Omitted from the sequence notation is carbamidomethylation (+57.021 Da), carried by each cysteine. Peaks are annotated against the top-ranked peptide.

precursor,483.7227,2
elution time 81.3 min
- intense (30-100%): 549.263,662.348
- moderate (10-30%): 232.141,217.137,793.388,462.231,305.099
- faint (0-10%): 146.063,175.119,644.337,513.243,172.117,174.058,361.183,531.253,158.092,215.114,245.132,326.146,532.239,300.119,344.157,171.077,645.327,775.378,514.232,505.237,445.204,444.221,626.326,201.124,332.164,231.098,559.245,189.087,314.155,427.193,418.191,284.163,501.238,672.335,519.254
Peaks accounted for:
y5+	549.263
y6+	662.348
y2+	232.141
int ML-CO	217.137
y7+	793.388
y4+	462.231
b2+	305.099
a1+	146.063
y1+	175.119
y6-H2O+	644.337
b1+	174.058
y3+	361.183
y5-H2O+	531.253
y1-NH3+	158.092
y2-NH3+	215.114
int ML	245.132
y5-NH3+	532.239
y3-NH3+	344.157
int ST-H2O	171.077
y6-NH3+	645.327
y7-H2O+	775.378
y4-NH3+	445.204
y4-H2O+	444.221
int LS	201.124
int MLS	332.164
int TE	231.098
int ST	189.087
int MLS-H2O	314.155
Candidates:
#1 [Acetyl]-MMLSTEGR, probability 0.99
PTMs: acetylation on the N-terminus
Chemical formula: C38H67N11O14S2
Calculated mass: 965.4310 Da
Bond coverage: 7 of 7
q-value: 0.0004
Protein: Heterogeneous nuclear ribonucleoprotein H2 (Hnrnph2, P70333)
Residues: 1-8
Neutral mass: 965.431 Da
Residues whose order the peaks leave open: none

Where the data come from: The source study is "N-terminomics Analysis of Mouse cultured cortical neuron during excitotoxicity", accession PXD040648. The sample was obtained from Mus musculus. The sample: strain: C57BL/6; material: primary cortical neurons (embryonic, 7 days in vitro); medium: neurobasal medium with B27; extract: N-terminal peptide enrichment (TAILS); fraction: fraction 1. The protein sample was treated with trypsin for digestion. Fragment spectra were generated by HCD and measured on LTQ Orbitrap.